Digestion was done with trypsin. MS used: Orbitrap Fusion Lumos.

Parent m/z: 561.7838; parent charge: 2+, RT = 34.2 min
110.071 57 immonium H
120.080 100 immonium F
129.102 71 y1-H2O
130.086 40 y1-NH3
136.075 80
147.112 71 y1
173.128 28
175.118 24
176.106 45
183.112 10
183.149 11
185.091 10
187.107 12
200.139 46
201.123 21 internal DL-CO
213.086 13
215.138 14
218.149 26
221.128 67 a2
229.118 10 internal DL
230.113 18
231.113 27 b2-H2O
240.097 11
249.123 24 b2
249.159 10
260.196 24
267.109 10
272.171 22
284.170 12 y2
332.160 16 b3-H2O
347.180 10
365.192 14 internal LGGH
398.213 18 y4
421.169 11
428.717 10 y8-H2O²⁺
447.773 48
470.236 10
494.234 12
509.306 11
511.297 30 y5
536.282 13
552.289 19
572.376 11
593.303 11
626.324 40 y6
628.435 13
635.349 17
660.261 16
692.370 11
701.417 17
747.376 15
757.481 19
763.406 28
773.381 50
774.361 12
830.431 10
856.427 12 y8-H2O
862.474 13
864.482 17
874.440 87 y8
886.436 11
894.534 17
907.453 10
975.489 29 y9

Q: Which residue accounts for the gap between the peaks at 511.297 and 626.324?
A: The residue mass of aspartate (D) is 115.027, which matches the gap of 115.027.

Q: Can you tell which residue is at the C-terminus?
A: Lysine (K).

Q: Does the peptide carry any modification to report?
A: Modifications to report: none.

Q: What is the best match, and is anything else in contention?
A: FTTFDLGGHK
Conf.: firm, 99%
Also possible: nothing close
Likely co-fragmented peptide: QEYEQLIAK, 2+, precursor 561.30. Ions: y2 218.15, b3 421.17, y5 572.38, y6 701.42, y7 864.48